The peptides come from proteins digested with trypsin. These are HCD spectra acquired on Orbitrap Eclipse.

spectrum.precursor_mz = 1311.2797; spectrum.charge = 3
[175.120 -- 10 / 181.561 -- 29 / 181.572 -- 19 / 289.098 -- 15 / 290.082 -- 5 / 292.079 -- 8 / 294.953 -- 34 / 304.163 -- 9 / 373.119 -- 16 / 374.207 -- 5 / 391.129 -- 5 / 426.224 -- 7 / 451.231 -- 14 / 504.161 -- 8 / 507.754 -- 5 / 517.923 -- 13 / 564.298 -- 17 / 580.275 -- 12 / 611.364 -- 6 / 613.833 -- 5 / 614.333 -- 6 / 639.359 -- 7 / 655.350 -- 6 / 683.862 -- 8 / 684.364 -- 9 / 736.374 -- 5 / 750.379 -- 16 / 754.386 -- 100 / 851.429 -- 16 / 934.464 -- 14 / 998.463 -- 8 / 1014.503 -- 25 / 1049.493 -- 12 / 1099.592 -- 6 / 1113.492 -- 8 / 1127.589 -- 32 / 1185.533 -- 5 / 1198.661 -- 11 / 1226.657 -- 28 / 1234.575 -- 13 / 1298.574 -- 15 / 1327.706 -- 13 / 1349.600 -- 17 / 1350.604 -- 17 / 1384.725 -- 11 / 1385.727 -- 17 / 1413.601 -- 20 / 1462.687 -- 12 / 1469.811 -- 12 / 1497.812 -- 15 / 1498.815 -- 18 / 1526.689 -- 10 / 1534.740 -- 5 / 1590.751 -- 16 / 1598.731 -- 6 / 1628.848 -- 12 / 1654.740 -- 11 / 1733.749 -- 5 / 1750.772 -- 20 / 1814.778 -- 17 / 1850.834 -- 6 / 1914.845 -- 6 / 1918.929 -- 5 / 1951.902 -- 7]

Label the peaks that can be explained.
175.120	y1
304.163	y2
451.231	y3
580.275	y4
750.379	y5
998.463	y7
1113.492	y8
1298.574	y10
1413.601	y11
1526.689	y12
1654.740	y14
1814.778	y15
639.359	b6
754.386	b7
426.224	b8++
1014.503	b9
507.754	b9++
1127.589	b10
564.298	b10++
1226.657	b11
613.833	b11++
1327.706	b12
1384.725	b13
1497.812	b14
1628.848	b15
934.464	y7-CH4SO
1049.493	y8-CH4SO
1234.575	y10-CH4SO
1349.600	y11-CH4SO
1462.687	y12-CH4SO
1590.751	y14-CH4SO
1750.772	y15-CH4SO
736.374	b7-H2O
655.350	b12-H2O++
683.862	b13-H2O++
611.364	a6
1099.592	a10
1198.661	a11
1469.811	a14
289.098	int C[+57.0215]GA
290.082	int C[+57.0215]E
292.079	int MC[+57.0215]
373.119	int C[+57.0215]ET-H2O
374.207	int PYL
391.129	int C[+57.0215]ET
614.333	b11++ iso1
684.364	b13-H2O++ iso1
1350.604	y11-CH4SO iso1
1385.727	b13 iso1
1498.815	b14 iso1

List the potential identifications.
RPASNIDPYLVTGIMC[+57.0215]ETVC[+57.0215]GAIDNADM[+15.9949]TK[+42.0106]EFER
Confidence in the match: 0.99

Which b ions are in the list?
b6, b7, b8, b9, b10, b11, b12, b13, b14 and b15.

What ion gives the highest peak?
m/z 754.386 is labelled b7, which refers to the first 7 residues (RPASNID), charge 1+.

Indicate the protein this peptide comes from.
Glutamine synthetase (GLN1, P32288), residues 334 to 367.